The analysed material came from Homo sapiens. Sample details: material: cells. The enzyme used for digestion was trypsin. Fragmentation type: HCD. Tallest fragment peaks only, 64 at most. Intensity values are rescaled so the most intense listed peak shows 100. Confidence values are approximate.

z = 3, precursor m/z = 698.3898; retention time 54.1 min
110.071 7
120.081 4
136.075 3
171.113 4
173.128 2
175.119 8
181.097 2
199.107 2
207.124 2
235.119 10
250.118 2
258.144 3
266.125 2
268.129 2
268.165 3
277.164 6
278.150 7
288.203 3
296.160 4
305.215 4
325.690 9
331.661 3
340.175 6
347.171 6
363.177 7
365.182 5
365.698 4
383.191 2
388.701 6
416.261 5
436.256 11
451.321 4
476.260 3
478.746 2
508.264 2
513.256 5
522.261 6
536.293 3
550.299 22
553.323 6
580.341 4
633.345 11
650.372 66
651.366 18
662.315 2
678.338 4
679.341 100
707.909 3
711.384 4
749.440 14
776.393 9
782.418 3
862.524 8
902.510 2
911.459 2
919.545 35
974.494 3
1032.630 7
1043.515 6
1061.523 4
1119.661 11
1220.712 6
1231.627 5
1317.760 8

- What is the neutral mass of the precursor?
  2092.148 Da, which is the difference m/z − 1.00728 multiplied by 3.

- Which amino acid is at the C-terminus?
  The residue is arginine (R).

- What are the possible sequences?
  [TMTpro]-MNEPPTSLGLVPHQIR [0.99]

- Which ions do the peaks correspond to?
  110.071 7 immonium H
120.081 4 ?
136.075 3 ?
171.113 4 internal-LG
173.128 2 ?
175.119 8 y1
181.097 2 internal-PT-H2O
199.107 2 internal-PT
207.124 2 internal-PH-CO
235.119 10 internal-PH
250.118 2 ?
258.144 3 internal-SLG
266.125 2 internal-HQ
268.129 2 ?
268.165 3 ?
277.164 6 y4 2+
278.150 7 internal-PPT-H2O
288.203 3 y2
296.160 4 internal-PPT
305.215 4 intact tag
325.690 9 y5 2+
331.661 3 ?
340.175 6 ?
347.171 6 ?
363.177 7 internal-PHQ
365.182 5 ?
365.698 4 ?
383.191 2 internal-PPTS
388.701 6 ?
416.261 5 y3
436.256 11 b1
451.321 4 ?
476.260 3 internal-PHQI
478.746 2 ?
508.264 2 ?
513.256 5 ?
522.261 6 ?
536.293 3 y4-NH3
550.299 22 b2
553.323 6 y4
580.341 4 ?
633.345 11 y5-NH3
650.372 66 y5
651.366 18 ?
662.315 2 b3-NH3
678.338 4 ?
679.341 100 b3
707.909 3 y13 2+
711.384 4 ?
749.440 14 y6
776.393 9 b4
782.418 3 ?
862.524 8 y7
902.510 2 ?
911.459 2 ?
919.545 35 y8
974.494 3 b6
1032.630 7 y9
1043.515 6 b7-H2O
1061.523 4 b7
1119.661 11 y10
1220.712 6 y11
1231.627 5 b9
1317.760 8 y12

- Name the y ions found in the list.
  y1, y2, y3, y4, y5, y6, y7, y8, y9, y10, y11, y12 and y13.

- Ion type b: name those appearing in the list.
  b1, b2, b3, b4, b6, b7 and b9.